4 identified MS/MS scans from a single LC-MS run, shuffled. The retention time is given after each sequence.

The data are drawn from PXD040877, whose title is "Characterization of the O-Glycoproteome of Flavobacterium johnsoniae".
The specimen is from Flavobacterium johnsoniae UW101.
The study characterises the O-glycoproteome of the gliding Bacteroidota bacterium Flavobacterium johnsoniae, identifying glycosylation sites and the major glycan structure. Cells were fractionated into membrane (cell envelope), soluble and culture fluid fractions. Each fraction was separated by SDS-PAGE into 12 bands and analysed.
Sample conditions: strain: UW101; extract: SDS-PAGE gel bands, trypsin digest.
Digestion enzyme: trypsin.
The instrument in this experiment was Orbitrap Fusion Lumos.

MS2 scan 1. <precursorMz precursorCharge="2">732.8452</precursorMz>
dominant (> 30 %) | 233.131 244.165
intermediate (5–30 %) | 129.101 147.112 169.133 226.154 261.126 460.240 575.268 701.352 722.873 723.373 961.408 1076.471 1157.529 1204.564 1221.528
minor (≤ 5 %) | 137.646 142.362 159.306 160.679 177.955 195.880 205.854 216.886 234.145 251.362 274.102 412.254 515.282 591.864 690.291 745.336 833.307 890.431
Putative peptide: M(+15.99)IKSDAIDDTDPK
Certainty: 99%
Explained peaks:
y2: 244.17
a2: 233.13
b11: 1221.53
y10: 1076.47
y1-H2O: 129.10
b11-CH4SO: 1157.53
y2-H2O: 226.15
y11: 1204.56
y4: 460.24
y1: 147.11
b2: 261.13
y5: 575.27
b8: 890.43
b4-CH4SO: 412.25
int(SDA): 274.10
y6: 690.29
Elution time: 23.2 minutes

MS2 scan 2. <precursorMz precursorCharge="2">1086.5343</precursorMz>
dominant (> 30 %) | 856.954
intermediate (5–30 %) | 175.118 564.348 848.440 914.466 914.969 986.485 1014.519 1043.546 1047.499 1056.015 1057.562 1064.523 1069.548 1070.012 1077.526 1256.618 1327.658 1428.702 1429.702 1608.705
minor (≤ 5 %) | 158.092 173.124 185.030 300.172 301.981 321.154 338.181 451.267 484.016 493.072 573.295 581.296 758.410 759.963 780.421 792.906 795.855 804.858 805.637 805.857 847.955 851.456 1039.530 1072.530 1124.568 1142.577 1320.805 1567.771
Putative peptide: AGTDDKRTANQYASELIYR
Certainty: 99%
Explained peaks:
y14++: 856.95
parent-H2O++: 1077.53
y15++ isotope: 914.97
y15++: 914.47
y1: 175.12
y4: 564.35
y12 isotope: 1429.70
y12: 1428.70
y14-NH3++: 848.44
y11: 1327.66
y8: 1014.52
b15: 1608.71
y10: 1256.62
y2-NH3: 321.15
b15-H2O++: 795.86
y2: 338.18
y13-NH3: 1567.77
y7: 851.46
y9: 1142.58
y6: 780.42
y13++: 792.91
b15++: 804.86
y3: 451.27
y1-NH3: 158.09
y14-H2O++: 847.96
y9-H2O: 1124.57
Elution time: 30.9 minutes

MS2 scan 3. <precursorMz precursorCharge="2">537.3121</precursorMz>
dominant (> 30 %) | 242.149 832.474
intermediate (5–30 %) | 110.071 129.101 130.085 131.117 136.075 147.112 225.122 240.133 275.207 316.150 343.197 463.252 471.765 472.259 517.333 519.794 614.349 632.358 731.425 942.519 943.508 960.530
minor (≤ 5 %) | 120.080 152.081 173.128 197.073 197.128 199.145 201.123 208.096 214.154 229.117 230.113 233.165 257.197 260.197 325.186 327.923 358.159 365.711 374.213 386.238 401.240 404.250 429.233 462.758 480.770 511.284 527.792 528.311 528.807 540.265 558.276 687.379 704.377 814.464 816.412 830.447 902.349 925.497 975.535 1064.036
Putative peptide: IQTVDLEKK
Certainty: 99%
Explained peaks:
y7: 832.47
b2: 242.15
y2: 275.21
b2-NH3: 225.12
y1-H2O: 129.10
y8-NH3: 943.51
y8-NH3++: 472.26
y6: 731.43
y8-H2O++: 471.77
y5: 632.36
y8: 960.53
y4: 517.33
y1: 147.11
int(TVD): 316.15
y5-H2O: 614.35
y8-H2O: 942.52
b3: 343.20
y1-NH3: 130.09
int(QT): 230.11
b5-NH3: 540.27
int(TVDL): 429.23
y7-H2O: 814.46
int(DL): 229.12
y3: 404.25
a2: 214.15
b3-H2O: 325.19
parent-H2O++: 528.31
int(DLE): 358.16
int(TV): 201.12
y2-H2O: 257.20
y8++: 480.77
int(TV-CO): 173.13
y3-H2O: 386.24
Elution time: 24.0 minutes

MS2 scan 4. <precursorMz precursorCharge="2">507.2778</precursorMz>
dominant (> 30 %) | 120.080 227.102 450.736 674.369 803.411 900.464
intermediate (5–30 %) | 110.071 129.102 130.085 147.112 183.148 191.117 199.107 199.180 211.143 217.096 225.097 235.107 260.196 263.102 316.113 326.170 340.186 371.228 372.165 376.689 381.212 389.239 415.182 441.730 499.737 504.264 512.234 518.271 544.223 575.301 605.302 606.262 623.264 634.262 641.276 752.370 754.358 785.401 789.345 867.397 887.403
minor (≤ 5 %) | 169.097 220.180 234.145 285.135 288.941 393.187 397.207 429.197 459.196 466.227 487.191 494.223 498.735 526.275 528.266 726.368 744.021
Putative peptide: LPEVADEIK
Certainty: 99%
Explained peaks:
y8++: 450.74
y7: 803.41
y6: 674.37
int(PE): 227.10
y8: 900.46
y1: 147.11
y2: 260.20
y5: 575.30
y1-H2O: 129.10
int(PE-CO): 199.11
a2: 183.15
int(PEVADE): 641.28
y1-NH3: 130.09
int(PEV): 326.17
b2: 211.14
b7: 754.36
int(ADE): 316.11
y3: 389.24
y7-H2O: 785.40
int(PEVAD): 512.23
b3: 340.19
y4: 504.26
y3-H2O: 371.23
int(EVAD): 415.18
y8-H2O++: 441.73
int(ADEI): 429.20
a7: 726.37
int(PEVA): 397.21
Further peaks fit a co-eluting peptide: FDFSHFSK (2+, m/z 507.74): y2 234.15, b2 263.10, y3 381.21, y4 518.27, y5 605.30, b5 634.26, y6 752.37, y7 867.40
Elution time: 33.0 minutes